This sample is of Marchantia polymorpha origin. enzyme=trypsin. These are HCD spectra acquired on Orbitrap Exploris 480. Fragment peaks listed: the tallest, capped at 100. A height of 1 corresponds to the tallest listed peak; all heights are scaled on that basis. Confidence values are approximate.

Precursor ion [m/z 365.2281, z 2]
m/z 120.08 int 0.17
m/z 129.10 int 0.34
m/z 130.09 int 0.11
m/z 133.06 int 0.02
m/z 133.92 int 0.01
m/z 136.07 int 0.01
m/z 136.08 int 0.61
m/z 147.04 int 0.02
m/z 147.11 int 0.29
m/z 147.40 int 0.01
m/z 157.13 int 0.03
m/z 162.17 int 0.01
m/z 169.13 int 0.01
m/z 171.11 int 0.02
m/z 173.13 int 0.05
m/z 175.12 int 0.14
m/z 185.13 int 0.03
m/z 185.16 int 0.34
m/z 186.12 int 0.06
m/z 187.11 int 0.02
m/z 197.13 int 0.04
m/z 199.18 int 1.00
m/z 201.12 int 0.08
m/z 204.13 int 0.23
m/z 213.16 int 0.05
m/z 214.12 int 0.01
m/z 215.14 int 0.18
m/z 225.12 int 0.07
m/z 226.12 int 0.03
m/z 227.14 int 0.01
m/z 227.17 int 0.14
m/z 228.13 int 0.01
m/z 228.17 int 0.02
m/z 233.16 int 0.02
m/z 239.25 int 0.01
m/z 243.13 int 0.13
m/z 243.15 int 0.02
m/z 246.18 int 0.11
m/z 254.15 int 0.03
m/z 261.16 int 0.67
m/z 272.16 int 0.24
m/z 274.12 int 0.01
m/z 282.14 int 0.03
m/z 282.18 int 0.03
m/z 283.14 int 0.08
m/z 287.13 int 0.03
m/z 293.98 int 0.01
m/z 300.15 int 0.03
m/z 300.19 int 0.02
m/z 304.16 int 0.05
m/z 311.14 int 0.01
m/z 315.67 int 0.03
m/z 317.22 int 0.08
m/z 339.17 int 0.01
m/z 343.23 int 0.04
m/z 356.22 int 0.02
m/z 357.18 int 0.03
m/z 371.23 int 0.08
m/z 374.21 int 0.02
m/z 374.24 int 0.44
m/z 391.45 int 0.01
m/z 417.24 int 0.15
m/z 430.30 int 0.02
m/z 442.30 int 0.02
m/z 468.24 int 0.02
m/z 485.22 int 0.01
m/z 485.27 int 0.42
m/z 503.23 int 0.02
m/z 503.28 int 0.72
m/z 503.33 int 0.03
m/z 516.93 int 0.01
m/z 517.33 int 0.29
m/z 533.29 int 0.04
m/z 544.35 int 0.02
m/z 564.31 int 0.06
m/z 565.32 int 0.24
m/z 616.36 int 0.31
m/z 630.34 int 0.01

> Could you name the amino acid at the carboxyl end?
Lysine, symbol K.

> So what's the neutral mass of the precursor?
By the relation M = (m/z − 1.00728) × 2, M is 728.442 Da.

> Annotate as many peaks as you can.
147.11 y1 +K | 204.13 y2 +G | 261.16 y3 +G | 374.24 y4 +L | 503.28 y5 +E | 227.17 b2 +LI | 356.22 b3 +E | 129.10 y1-H2O | 130.09 y1-NH3 | 186.12 y2-H2O | 187.11 y2-NH3 | 243.15 y3-H2O | 485.27 y5-H2O | 199.18 a2 | 171.11 LG internal | 215.14 IE-CO internal | 225.12 IE-H2O internal | 228.13 LGG internal | 243.13 IE internal | 282.14 ELG-H2O internal | 300.15 ELG internal | 357.18 ELGG internal

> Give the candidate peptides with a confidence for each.
LIELGGK (99%)
Likely co-fragmented peptide: IVSLAVK (2+), giving 213.16 b2 | 246.18 y2 | 300.19 b3 | 317.22 y3 | 430.30 y4 | 517.33 y5